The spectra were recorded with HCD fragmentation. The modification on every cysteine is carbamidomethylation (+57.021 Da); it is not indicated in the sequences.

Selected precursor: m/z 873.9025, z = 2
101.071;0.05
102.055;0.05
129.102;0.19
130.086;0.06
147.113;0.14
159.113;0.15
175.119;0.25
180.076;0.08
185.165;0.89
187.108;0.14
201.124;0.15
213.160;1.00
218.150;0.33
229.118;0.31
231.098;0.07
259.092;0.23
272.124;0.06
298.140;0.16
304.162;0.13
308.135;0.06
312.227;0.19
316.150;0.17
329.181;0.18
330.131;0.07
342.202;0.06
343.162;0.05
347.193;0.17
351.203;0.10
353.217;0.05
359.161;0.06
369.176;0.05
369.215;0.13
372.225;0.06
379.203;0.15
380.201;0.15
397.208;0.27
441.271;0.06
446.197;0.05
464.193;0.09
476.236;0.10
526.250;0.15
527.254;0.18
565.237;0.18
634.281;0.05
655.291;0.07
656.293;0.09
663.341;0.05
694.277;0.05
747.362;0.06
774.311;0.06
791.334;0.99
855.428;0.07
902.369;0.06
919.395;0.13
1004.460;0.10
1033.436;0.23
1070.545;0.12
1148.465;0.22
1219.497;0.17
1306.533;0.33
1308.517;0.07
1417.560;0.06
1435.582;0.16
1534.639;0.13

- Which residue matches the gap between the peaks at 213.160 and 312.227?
  The peaks are 99.067 apart, matching valine (V) with residue mass 99.068.

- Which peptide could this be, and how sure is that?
  VIVESADNQPETCER (0.99)

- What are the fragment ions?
  175.119,y1
304.162,y2
464.193,y3
565.237,y4
694.277,y5
791.334,y6
919.395,y7
1033.436,y8
1148.465,y9
1219.497,y10
1306.533,y11
1435.582,y12
1534.639,y13
213.160,b2
312.227,b3
441.271,b4
774.311,y6-NH3
902.369,y7-NH3
1417.560,y12-H2O
185.165,a2
201.124,internal-VE-CO
229.118,internal-VE
231.098,internal-ET
298.140,internal-VES-H2O
316.150,internal-VES
342.202,internal-IVE
101.071,immonium Q
102.055,immonium E

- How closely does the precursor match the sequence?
  Error +0.8 ppm vs. calculated m/z 873.9018.

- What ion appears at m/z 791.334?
  Ion y6 is the peak at m/z 791.334: the last 6 residues (PETCER), charge 1+.

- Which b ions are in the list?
  b2, b3 and b4.

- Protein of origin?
  Ankyrin-2 (ANK2, Q01484), residues 3847 to 3861.